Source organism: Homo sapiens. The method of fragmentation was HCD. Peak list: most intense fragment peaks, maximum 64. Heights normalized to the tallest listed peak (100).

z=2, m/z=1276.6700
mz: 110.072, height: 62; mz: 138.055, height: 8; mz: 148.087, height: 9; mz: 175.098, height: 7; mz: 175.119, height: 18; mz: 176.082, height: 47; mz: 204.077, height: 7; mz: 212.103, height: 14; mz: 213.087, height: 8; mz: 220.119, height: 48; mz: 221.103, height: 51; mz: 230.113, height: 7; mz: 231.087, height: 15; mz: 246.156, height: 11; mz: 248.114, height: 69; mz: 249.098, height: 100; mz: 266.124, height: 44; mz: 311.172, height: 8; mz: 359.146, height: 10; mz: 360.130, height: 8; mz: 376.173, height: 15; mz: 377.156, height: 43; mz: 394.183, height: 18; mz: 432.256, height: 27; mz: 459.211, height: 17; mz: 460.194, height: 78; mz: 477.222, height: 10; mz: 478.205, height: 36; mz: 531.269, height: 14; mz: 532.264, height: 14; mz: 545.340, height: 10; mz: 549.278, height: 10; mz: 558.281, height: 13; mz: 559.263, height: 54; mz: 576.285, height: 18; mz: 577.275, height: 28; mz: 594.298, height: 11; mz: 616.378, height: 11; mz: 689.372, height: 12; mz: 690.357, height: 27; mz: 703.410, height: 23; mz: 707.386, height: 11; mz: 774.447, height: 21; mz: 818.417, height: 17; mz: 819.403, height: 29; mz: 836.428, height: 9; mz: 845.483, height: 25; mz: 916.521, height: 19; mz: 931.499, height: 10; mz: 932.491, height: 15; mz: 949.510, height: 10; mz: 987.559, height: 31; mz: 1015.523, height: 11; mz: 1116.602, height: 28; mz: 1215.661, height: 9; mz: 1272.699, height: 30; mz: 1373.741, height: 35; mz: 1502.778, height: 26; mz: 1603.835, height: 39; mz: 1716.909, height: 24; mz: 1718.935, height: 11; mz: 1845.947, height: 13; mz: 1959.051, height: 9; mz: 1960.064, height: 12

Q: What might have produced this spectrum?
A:
  QHQTVLELTETGVEAAAASAISVAR, probability 99%

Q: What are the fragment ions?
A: 110.072 -> immonium H; 175.119 -> y1; 212.103 -> int(QT-H2O); 230.113 -> int(QT); 246.156 -> y2; 248.114 -> b2-H2O; 249.098 -> b2-NH3; 266.124 -> b2; 376.173 -> b3-H2O; 377.156 -> b3-NH3; 394.183 -> b3; 432.256 -> y4; 477.222 -> b4-H2O; 478.205 -> b4-NH3; 545.340 -> y5; 576.285 -> b5-H2O; 577.275 -> b5-NH3; 594.298 -> b5; 616.378 -> y6; 689.372 -> b6-H2O; 690.357 -> b6-NH3; 703.410 -> y7; 707.386 -> b6; 774.447 -> y8; 818.417 -> b7-H2O; 819.403 -> b7-NH3; 836.428 -> b7; 845.483 -> y9; 916.521 -> y10; 931.499 -> b8-H2O; 932.491 -> b8-NH3; 949.510 -> b8; 987.559 -> y11; 1116.602 -> y12; 1215.661 -> y13; 1272.699 -> y14; 1373.741 -> y15; 1502.778 -> y16; 1603.835 -> y17; 1716.909 -> y18; 1845.947 -> y19; 1959.051 -> y20; 1960.064 -> y20 M+1